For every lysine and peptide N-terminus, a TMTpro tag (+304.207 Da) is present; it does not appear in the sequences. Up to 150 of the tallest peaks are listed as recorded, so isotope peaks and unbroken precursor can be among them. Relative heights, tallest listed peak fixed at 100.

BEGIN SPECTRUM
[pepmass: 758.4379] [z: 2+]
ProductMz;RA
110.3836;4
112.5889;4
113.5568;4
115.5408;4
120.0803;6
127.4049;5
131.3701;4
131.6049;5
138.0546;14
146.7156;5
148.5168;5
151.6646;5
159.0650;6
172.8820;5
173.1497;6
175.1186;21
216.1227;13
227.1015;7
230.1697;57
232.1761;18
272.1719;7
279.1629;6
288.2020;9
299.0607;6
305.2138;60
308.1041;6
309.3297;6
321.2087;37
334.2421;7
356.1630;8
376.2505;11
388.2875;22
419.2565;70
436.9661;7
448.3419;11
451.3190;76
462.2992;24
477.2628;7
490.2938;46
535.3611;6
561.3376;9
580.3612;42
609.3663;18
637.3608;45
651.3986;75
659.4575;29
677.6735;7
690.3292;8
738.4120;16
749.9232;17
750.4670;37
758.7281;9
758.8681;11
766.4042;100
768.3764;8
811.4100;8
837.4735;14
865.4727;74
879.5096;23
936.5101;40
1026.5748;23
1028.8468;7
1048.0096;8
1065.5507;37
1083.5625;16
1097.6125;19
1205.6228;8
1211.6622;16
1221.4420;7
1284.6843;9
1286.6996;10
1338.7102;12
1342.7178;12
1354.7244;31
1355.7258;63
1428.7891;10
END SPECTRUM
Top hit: NAFEVAEK [almost certain]
Modifications: only the fixed ones | Bond coverage: 7 of 7 | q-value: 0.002 | From protein: Alpha-actinin-4 (Actn4, P57780) | Position in protein: 227-234 | Species: Mus musculus | Precursor neutral mass: 1514.861 Da | Peptide ends: one end was not made by the enzyme | Order taken from the database: none
Assigned peaks: 120.08 (imm(F)); 305.21 (intact tag); 419.26 (b1); 451.32 (y1); 462.30 (a2); 490.29 (b2); 580.36 (y2); 609.37 (a3); 637.36 (b3); 651.40 (y3); 738.41 (a4); 749.92 (parent-NH3^2+); 750.47 (y4); 766.40 (b4); 837.47 (a5); 865.47 (b5); 879.51 (y5); 936.51 (b6); 1026.57 (y6); 1065.55 (b7); 1097.61 (y7)

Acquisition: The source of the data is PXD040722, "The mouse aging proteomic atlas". The sample under study is from Mus musculus. The sample: strain: C57BL/6J; genotype: wild type; mixed in run: ages 6, 15, 24 and 30 months. Proteolysis: trypsin. Instrument for these spectra: Orbitrap Fusion Lumos.